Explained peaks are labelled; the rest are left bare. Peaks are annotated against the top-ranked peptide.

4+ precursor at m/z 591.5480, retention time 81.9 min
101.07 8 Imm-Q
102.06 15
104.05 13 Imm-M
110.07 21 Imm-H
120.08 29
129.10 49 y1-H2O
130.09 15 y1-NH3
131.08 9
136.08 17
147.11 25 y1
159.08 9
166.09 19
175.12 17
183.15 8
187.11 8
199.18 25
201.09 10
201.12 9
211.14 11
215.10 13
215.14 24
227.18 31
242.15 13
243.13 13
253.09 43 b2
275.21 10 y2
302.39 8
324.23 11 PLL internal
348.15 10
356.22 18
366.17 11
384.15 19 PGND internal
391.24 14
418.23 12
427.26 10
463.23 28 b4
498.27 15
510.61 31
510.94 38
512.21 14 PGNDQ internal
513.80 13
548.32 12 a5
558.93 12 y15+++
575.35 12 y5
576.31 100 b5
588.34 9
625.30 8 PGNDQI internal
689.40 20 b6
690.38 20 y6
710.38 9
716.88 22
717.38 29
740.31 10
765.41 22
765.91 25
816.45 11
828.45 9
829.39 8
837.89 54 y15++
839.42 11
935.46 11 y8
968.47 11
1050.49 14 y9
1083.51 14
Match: HDPLLIPGNDQIDNMDSNVKK [almost certain]
Mods: none; Precursor mass error: +1.8 ppm; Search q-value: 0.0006; Measured neutral mass: 2362.163 Da
Probable second peptide in the scan: VDEEFATPFK (2+), giving 215.10 -> b2; 391.24 -> y3; 710.38 -> y6; 839.42 -> y7; 968.47 -> y8; 1083.51 -> y9

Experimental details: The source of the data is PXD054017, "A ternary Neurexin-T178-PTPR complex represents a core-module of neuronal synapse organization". Species in the dataset: Mus musculus and Rattus norvegicus. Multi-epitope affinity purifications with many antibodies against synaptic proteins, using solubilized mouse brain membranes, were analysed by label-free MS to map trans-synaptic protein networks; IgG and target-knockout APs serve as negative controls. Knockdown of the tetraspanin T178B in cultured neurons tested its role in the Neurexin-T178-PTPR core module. Recorded for this sample: material: brain membrane fraction; treatment: none (input membranes); method: Q Exactive HF-X, HCD top25. Enzyme used for proteolysis: trypsin. Ions fragmented via HCD.